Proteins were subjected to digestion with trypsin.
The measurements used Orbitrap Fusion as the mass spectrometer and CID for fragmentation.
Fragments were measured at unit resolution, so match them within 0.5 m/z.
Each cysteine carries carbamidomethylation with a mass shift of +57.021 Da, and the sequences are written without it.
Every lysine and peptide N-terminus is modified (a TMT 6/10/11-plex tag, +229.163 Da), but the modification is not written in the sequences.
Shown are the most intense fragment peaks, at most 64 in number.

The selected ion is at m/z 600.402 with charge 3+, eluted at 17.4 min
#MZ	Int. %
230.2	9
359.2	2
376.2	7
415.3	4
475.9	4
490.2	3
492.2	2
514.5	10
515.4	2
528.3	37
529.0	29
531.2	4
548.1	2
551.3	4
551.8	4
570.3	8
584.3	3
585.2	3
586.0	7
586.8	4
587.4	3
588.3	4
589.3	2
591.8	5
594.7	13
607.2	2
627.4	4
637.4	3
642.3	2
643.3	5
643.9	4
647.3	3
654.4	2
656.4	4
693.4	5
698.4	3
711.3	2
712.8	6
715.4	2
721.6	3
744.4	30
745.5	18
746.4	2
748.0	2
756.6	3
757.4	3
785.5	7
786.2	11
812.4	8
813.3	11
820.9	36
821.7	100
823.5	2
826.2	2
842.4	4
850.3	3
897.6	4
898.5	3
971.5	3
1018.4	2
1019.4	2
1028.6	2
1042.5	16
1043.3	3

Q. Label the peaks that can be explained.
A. 376.2 y1 | 415.3 b2 | 514.5 b3 | 515.4 b3 M+1 | 528.3 b6 2+ | 594.7 parent-H2O 3+ | 627.4 b4 | 698.4 b5 | 744.4 y5 | 745.5 y5 M+1

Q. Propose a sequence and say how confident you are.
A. GQVLAKPGTIK, 99%

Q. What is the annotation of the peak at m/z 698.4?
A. Ion: b5. m/z: 698.4. Corresponds to the first 5 residues (GQVLA), charge 1+.

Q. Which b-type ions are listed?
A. b2, b3, b4, b5 and b6.

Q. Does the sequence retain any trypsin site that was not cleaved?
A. Count: 0.

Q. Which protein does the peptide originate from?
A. Elongation factor Tu (tufA, P0A6N3), residues 290 to 300.